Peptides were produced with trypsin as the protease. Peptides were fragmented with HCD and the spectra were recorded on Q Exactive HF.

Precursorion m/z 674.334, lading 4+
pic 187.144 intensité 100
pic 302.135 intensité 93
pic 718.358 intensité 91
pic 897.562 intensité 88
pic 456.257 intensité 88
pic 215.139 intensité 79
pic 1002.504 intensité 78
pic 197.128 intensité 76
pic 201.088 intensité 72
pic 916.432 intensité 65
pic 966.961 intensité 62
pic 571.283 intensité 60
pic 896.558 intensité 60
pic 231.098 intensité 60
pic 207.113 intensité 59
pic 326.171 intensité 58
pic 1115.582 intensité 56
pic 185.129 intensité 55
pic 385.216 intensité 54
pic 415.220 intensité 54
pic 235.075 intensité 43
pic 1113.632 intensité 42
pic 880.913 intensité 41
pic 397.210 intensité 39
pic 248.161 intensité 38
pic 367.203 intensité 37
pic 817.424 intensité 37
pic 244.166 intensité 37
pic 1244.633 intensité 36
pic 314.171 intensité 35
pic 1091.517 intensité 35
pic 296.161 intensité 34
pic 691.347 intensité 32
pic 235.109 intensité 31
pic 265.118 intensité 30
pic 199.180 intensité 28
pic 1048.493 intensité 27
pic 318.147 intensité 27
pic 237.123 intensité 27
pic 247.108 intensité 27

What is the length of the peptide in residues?
Its length is 24 residues.

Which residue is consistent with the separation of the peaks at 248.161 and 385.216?
The gap amounts to 137.055; the matching residue is histidine (H) at residue mass 137.059.

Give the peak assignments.
248.161 y2 +TK; 385.216 y3 +H; 456.257 y4 +A; 571.283 y5 +D; 718.358 y6 +F; 817.424 y7 +V; 1002.504 y9 +GQ; 1115.582 y10 +I; 1244.633 y11 +E; 691.347 y12 2+ +H; 880.913 y15 2+ +SEY; 916.432 y16 2+ +A; 966.961 y17 2+ +T; 1048.493 y18 2+ +Y; 215.139 b2 +LT; 415.220 b4 +EA; 367.203 y3-H2O; 197.128 b2-H2O; 326.171 b3-H2O; 397.210 b4-H2O; 187.144 a2; 185.129 int(AL); 201.088 int(EA); 207.113 int(AY-CO); 231.098 int(TE); 235.109 int(AY); 237.123 int(YT-CO); 247.108 int(YT-H2O); 265.118 int(YT); 296.161 int(EAL-H2O); 302.135 int(TEA); 314.171 int(EAL)

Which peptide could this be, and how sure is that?
LTEALAYTASEYHEIGQVFDAHTK (confidence 0.99)